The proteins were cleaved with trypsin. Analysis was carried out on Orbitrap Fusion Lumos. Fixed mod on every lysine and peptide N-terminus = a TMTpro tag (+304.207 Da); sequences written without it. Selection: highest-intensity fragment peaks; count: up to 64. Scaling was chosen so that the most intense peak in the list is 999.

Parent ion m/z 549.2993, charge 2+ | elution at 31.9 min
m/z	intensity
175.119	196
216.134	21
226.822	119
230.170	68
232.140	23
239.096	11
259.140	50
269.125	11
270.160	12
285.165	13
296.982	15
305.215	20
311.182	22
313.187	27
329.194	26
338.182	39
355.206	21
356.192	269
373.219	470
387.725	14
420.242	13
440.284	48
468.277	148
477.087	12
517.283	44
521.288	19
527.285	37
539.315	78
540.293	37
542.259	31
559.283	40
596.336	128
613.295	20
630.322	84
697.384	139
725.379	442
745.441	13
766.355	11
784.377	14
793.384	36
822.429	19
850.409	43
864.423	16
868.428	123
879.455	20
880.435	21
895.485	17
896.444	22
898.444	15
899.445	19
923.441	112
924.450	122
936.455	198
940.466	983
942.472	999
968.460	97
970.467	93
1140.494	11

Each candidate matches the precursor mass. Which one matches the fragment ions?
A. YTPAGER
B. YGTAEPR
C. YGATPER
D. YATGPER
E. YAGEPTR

YAGEPTR, choice E. b and y ions matched: 3 for A, 4 for B, 5 for C, 6 for D and 9 for E.

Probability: 99%
Ion assignments: 175.119 is y1; 259.140 is y2-NH3; 305.215 is cleaved tag; 355.206 is y3-H2O; 356.192 is y3-NH3; 373.219 is y3; 440.284 is a1; 468.277 is b1; 539.315 is b2; 540.293 is p-H2O²⁺; 542.259 is y5-NH3; 559.283 is y5; 596.336 is b3; 613.295 is y6-NH3; 630.322 is y6; 697.384 is a4; 725.379 is b4; 822.429 is b5